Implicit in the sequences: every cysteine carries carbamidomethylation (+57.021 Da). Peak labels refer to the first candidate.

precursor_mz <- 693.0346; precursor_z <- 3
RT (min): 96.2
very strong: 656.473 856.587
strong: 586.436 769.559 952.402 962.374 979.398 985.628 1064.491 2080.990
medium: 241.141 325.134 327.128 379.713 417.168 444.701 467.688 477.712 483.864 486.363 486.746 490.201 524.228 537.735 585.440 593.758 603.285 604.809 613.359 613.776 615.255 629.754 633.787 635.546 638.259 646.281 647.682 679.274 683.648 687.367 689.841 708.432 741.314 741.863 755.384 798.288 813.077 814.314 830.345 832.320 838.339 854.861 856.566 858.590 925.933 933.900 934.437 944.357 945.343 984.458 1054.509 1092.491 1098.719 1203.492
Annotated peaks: y4 486.36, y5 585.44, y6 656.47, y7 769.56, y8 856.59, y9 985.63, y10 1098.72, b7 832.32, b8 979.40, b8^2 490.20, b9 1092.49, b7-H2O 814.31, b8-NH3 962.37, b9-H2O^2 537.74, a9 1064.49, parent-NH3^3 687.37
Peptide call: QKDGENCFIESLAVLLLK
Certainty: high
Close rivals: -
Calculated monoisotopic mass: 2076.0925 Da
Error: -5.1 ppm
Explained intensity: 44%
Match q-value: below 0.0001

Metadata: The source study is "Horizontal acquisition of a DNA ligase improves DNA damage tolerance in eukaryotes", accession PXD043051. Sample species: Adineta vaga. Sample conditions: material: whole animal soluble protein extract. Proteins were cut into peptides with trypsin. Mass spectrometer: timsTOF Pro.